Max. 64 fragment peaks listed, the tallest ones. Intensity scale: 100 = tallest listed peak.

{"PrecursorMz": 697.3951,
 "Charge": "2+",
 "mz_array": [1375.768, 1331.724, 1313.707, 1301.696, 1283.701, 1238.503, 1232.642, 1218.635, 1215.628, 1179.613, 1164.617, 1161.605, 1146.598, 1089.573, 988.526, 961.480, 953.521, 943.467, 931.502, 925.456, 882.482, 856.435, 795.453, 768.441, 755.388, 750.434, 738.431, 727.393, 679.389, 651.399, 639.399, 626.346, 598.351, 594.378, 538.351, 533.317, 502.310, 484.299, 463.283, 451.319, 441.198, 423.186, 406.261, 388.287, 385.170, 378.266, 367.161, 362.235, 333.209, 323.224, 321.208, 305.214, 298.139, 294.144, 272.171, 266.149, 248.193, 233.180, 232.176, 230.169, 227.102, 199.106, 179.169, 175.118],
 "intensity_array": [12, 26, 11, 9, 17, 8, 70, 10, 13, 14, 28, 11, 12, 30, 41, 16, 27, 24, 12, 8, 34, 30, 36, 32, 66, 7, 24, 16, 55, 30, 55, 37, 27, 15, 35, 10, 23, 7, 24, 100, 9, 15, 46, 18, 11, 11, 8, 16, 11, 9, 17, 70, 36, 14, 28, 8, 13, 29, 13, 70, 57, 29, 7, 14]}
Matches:
  [+304.2071]-TGYETSK[+304.2071] | very high, 99%
Elemental formula: C49[13C]14H102N10[15N]4O20
Calculated monoisotopic mass: 1392.7746 Da
Mass error: +0.8 ppm
Explained intensity: 40%
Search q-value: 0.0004
Precursor neutral mass: 1392.776 Da
Residues the ladder does not order: none
Fragment annotation: [(451.319, "y(1)"), (538.351, "y(2)"), (639.399, "y(3)"), (768.441, "y(4)"), (931.502, "y(5)"), (988.526, "y(6)"), (406.261, "b(1)"), (463.283, "b(2)"), (626.346, "b(3)"), (755.388, "b(4)"), (856.435, "b(5)"), (943.467, "b(6)"), (750.434, "y(4)-H2O"), (925.456, "b(6)-H2O"), (378.266, "a(1)"), (598.351, "a(3)"), (727.393, "a(4)"), (305.214, "cleaved tag")]

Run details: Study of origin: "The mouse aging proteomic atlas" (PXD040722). Source organism: Mus musculus. Recorded for this sample: strain: C57BL/6J; genotype: wild type; mixed in run: ages 6, 15, 24 and 30 months. Peptides were produced with trypsin as the protease. For these measurements the instrument was Orbitrap Fusion Lumos.